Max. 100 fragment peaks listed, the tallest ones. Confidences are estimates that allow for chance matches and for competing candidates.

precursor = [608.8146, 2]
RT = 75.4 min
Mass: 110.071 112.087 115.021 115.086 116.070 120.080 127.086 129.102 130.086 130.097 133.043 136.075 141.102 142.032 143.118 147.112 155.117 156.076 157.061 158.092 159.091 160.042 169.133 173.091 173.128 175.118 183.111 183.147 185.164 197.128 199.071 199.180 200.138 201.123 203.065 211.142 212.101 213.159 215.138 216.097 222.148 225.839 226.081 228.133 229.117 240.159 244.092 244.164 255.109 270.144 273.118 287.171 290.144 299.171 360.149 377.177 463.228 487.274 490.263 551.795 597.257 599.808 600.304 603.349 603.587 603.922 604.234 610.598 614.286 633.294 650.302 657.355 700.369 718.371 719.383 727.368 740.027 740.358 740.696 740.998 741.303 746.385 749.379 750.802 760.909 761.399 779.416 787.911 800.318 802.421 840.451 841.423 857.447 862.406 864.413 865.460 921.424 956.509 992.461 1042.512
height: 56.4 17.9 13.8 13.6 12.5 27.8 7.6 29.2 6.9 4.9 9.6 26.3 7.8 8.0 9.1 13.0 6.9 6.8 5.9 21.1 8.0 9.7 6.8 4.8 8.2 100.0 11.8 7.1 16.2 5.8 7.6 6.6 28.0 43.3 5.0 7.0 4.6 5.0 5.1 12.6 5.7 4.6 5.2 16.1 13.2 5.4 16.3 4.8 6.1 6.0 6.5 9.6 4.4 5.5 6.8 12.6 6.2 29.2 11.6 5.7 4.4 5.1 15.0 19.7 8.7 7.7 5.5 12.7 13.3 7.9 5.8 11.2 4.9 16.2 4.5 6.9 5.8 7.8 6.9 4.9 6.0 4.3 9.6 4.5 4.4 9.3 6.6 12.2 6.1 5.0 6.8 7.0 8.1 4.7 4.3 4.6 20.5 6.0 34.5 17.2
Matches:
1. NEVRDLISDR - 0.99
Modified residues: none
Molecular formula: C49H85N17O19
Explained intensity: 32%
Bond coverage: 8 of 9
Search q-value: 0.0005
Source protein: AT-rich interactive domain-containing protein 2 (ARID2, Q68CP9)
Protein's organism: Homo sapiens
Observed mass: 1215.615 Da
Specificity: one end was not made by the enzyme
Matched peaks:
m/z 175.12: y1 +R
m/z 290.14: y2 +D
m/z 377.18: y3 +S
m/z 490.26: y4 +I
m/z 603.35: y5 +L
m/z 718.37: y6 +D
m/z 487.27: y8 2+ +VR
m/z 551.80: y9 2+ +E
m/z 244.09: b2 +NE
m/z 614.29: b5 +VRD
m/z 727.37: b6 +L
m/z 840.45: b7 +I
m/z 1042.51: b9 +SD
m/z 158.09: y1-NH3
m/z 273.12: y2-NH3
m/z 360.15: y3-NH3
m/z 857.45: y7-NH3
m/z 956.51: y8-NH3
m/z 226.08: b2-H2O
m/z 597.26: b5-NH3
m/z 216.10: a2
m/z 599.81: p-H2O 2+
m/z 600.30: p-NH3 2+
m/z 112.09: immonium R-NH3

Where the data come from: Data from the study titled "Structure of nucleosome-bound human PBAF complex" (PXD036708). Organism: Homo sapiens. The sample: strain: Expi293F; material: purified recombinant PBAF complex bound to acetylated nucleosome; treatment: DSS cross-linking with ADP-BeF3. Enzymatic digestion was performed using trypsin. Mass spectrometer Q Exactive, fragmentation HCD.